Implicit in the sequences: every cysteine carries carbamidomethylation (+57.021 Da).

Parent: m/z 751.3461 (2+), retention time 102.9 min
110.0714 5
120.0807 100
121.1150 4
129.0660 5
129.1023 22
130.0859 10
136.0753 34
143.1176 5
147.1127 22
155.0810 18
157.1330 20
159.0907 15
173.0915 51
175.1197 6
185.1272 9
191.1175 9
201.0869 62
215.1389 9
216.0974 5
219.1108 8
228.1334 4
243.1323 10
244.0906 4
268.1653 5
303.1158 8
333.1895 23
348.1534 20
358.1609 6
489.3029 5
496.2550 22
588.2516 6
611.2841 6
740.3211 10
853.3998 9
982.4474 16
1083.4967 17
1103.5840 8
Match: AEFATEIEDYWK - high
Precursor error: +0.2 ppm
Bonds covered: 10 of 11
Residues the ladder does not order: A1-E2
Fragment annotation:
y1: 147.1127
y2: 333.1895
y3: 496.2550
y4: 611.2841
y5: 740.3211
y6: 853.3998
y7: 982.4474
y8: 1083.4967
b2: 201.0869
b3: 348.1534
y1-H2O: 129.1023
y1-NH3: 130.0859
a2: 173.0915
int(FA-CO): 191.1175
int(EI-CO): 215.1389
int(FA): 219.1108
int(EI): 243.1323
int(IED): 358.1609
imm. F: 120.0807
imm. Y: 136.0753
imm. W: 159.0907

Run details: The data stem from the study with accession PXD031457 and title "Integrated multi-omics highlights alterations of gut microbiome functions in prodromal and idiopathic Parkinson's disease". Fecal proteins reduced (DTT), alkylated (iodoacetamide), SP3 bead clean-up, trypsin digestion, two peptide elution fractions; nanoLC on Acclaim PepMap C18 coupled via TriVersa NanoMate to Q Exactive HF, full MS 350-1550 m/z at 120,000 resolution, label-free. Sample details: organism: human gut metagenome; material: feces. Protease: trypsin. Mass spectrometer used: Q Exactive HF.